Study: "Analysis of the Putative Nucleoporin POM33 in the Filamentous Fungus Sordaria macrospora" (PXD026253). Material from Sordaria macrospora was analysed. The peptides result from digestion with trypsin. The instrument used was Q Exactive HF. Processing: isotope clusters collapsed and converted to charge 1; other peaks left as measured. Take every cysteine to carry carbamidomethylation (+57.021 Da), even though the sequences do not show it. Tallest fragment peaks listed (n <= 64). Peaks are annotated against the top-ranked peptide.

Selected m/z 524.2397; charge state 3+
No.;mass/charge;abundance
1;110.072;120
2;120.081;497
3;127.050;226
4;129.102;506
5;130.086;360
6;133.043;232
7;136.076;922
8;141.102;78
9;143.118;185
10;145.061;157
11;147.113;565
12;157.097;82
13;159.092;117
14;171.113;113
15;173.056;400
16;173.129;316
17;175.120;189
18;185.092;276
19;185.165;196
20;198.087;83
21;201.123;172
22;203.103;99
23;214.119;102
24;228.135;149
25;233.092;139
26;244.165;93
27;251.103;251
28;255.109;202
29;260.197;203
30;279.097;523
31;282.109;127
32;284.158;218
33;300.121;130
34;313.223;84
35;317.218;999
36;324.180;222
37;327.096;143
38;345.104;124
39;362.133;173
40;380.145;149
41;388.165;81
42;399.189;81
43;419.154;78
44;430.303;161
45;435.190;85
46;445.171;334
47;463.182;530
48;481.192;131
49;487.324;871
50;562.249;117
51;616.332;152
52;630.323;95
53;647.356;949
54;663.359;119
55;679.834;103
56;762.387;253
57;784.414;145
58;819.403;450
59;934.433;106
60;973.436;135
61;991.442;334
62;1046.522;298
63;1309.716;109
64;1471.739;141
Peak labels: y1-H2O 129.102; y1-NH3 130.086; immonium C(cam) 133.043; immonium Y 136.076; internal-GI-CO 143.118; internal-GD-CO 145.061; y1 147.113; internal-VG 157.097; internal-GI 171.113; internal-GD 173.056; internal-TV-CO 173.129; internal-TT-H2O 185.092; internal-TV 201.123; internal-TT 203.103; internal-GIG 228.135; y5^2+ 244.165; a2 251.103; y2 260.197; b2 279.097; y3 317.218; y6^2+ 324.180; internal-GDGD 345.104; b3-H2O 362.133; b3 380.145; internal-CGIG 388.165; y4 430.303; b4-H2O 463.182; b4 481.192; y5 487.324; b5-H2O 562.249; y6-NH3 630.323; y6 647.356; y7 762.387; y8 819.403; y9 934.433; y10-H2O 973.436; y10 991.442
Interpretation: YDTTVGDGDCGIGLK
Conf.: secure, 99%
PTMs: only the fixed ones
Bonds covered: 13 of 14
Measured neutral mass: 1569.697 Da
Order not shown by the fragments: Y1-D2